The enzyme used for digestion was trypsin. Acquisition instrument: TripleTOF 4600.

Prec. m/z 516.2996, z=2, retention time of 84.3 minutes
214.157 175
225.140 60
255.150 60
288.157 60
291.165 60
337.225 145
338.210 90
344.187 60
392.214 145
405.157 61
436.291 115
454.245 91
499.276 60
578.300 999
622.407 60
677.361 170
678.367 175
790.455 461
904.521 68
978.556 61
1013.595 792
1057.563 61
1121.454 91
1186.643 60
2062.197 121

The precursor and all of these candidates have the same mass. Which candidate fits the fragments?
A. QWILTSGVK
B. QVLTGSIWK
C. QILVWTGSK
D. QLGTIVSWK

Option C: QILVWTGSK. b and y ions matched: 0 for A, 0 for B, 5 for C and 1 for D.

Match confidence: very high
Fragment assignments:
m/z 578.30: y_5
m/z 790.46: y_7
m/z 214.16: a_2
m/z 677.36: y_6
m/z 337.23: b_3-H2O
m/z 392.21: y_4
m/z 436.29: b_4-H2O
m/z 338.21: b_3-NH3
m/z 291.17: y_3